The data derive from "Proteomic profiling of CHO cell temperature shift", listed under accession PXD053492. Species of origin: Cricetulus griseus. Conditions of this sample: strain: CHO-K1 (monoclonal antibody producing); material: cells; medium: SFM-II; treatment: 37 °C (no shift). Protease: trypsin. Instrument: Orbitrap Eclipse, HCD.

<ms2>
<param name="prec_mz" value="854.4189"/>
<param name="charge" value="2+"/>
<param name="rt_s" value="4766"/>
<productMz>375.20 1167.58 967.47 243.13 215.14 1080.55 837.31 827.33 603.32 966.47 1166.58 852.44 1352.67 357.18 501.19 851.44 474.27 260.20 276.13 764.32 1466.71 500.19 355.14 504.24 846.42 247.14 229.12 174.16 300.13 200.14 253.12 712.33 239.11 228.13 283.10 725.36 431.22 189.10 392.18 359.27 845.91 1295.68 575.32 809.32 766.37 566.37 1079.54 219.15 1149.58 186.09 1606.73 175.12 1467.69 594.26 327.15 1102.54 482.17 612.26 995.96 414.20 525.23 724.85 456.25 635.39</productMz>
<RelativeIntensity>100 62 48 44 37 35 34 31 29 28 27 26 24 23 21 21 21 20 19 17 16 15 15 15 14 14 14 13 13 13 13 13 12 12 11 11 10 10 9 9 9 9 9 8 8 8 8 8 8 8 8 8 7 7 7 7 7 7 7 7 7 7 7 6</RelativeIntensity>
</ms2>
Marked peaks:
260.20: y2 +IK
359.27: y3 +V
851.44: y7
966.47: y8 +D
1079.54: y9 +L
1166.58: y10 +S
243.13: b2 +IE
357.18: b3 +N
414.20: b4 +G
724.85: y13-NH3 2+
525.23: b5-NH3
612.26: b6-NH3
725.36: b7-NH3
215.14: a2
845.91: p-NH3 2+
300.13: internal-NGQ
375.20: internal-FQV
846.42: p-NH3 2+ M+1
Suggested sequence: IENGQSLDGC(cam)FQVIK 0.99
Modifications: carbamidomethylation on C10
Molecular formula: C73H118N20O25S
Calculated mass: 1706.8298 Da
Error: -3.8 ppm
Intensity explained: 36%
Order taken from the database: I1-E2, G9-Q12, I14-K15